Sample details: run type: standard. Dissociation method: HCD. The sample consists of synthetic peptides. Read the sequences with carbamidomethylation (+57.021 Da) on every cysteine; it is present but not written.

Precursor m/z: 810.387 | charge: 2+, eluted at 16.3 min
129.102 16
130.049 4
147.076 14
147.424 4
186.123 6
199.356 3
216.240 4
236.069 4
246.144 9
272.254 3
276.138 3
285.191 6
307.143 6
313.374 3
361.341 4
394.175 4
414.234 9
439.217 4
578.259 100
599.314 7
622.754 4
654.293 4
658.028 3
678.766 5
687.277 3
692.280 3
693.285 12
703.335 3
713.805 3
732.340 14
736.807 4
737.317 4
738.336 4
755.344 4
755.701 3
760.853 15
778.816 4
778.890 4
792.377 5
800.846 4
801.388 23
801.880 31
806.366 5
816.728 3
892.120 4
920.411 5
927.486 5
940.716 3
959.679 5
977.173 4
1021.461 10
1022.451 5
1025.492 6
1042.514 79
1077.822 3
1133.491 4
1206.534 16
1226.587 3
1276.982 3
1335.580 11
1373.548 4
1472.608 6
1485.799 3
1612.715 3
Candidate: VGKEGQTNLDPSSCK 99%
Molecular formula: C65H110N20O26S; Calculated monoisotopic mass: 1618.7621 Da; Order not shown by the fragments: G5-Q6, P11-S12, C14-K15
Assignments:
129.102 16 a2
130.049 4 unknown
147.076 14 unknown
147.424 4 unknown
186.123 6 GK internal
199.356 3 unknown
216.240 4 unknown
236.069 4 unknown
246.144 9 unknown
272.254 3 unknown
276.138 3 unknown
285.191 6 b3
307.143 6 y2
313.374 3 unknown
361.341 4 unknown
394.175 4 y3
414.234 9 b4
439.217 4 unknown
578.259 100 y5
599.314 7 b6
622.754 4 unknown
654.293 4 unknown
658.028 3 unknown
678.766 5 unknown
687.277 3 unknown
692.280 3 unknown
693.285 12 y6
703.335 3 unknown
713.805 3 unknown
732.340 14 y13²⁺
736.807 4 unknown
737.317 4 unknown
738.336 4 unknown
755.344 4 unknown
755.701 3 unknown
760.853 15 y14²⁺
778.816 4 unknown
778.890 4 unknown
792.377 5 unknown
800.846 4 unknown
801.388 23 precursor-H2O²⁺
801.880 31 precursor-NH3²⁺
806.366 5 y7
816.728 3 unknown
892.120 4 unknown
920.411 5 y8
927.486 5 b9
940.716 3 unknown
959.679 5 unknown
977.173 4 unknown
1021.461 10 y9
1022.451 5 unknown
1025.492 6 b10-NH3
1042.514 79 b10
1077.822 3 unknown
1133.491 4 unknown
1206.534 16 y11
1226.587 3 b12
1276.982 3 unknown
1335.580 11 y12
1373.548 4 unknown
1472.608 6 unknown
1485.799 3 unknown
1612.715 3 unknown